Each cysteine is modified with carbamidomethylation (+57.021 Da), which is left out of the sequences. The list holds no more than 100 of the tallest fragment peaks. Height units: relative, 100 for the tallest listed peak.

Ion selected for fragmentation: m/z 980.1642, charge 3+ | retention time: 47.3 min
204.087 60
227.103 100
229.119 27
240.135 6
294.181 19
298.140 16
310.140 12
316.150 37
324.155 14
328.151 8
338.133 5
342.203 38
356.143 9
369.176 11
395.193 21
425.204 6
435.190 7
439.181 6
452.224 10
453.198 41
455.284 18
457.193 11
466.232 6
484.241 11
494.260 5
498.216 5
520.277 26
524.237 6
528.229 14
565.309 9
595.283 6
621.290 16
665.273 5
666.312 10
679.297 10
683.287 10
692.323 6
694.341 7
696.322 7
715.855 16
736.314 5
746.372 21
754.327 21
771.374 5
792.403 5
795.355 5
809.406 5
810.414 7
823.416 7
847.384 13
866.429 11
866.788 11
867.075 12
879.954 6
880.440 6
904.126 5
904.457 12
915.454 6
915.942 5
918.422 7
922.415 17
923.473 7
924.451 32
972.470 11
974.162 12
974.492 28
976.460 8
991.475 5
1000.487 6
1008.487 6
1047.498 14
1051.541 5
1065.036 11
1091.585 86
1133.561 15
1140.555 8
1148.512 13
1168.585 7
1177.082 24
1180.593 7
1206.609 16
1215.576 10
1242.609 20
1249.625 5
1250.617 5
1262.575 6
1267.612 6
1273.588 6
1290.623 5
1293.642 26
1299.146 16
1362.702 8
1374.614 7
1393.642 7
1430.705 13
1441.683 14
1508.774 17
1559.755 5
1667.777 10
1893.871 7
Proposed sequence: DLLLMSHLQETVQHSDPSTQILYNR [60%]; DLILMSHLQESIQHSDPSTQILYNR [30%]
More than one peptide fits the precursor and some of the fragments.
Measured neutral mass: 2937.471 Da
Ions assigned (first sequence):
b2	229.119
b3	342.203
y3	452.224
b4	455.284
y4	565.309
y12^2	715.855
b13-17^2	746.372
y13-17^2	771.374
b7-18	792.403
b7	810.414
b14^2	823.416
y22^3	866.429
y15^2	879.954
y23^3	904.126
y23^3 M+1	904.457
b16-18^2	915.454
b16-17^2	915.942
b16^2	924.451
parent-18^3	974.162
parent-17^3	974.492
y17^2	1008.487
y18^2	1065.036
y9	1091.585
y19^2	1133.561
y20^2	1177.082
b10	1180.593
y10	1206.609
y21^2	1242.609
y22-17^2	1290.623
y11	1293.642
y22^2	1299.146
b12-18	1362.702
y12	1430.705
b13	1508.774

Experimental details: The sample: material: salivary glands (mature females); extract: soluble protein, trypsin digest. The digesting enzyme was trypsin. Measurements were performed with Q Exactive Plus as the instrument.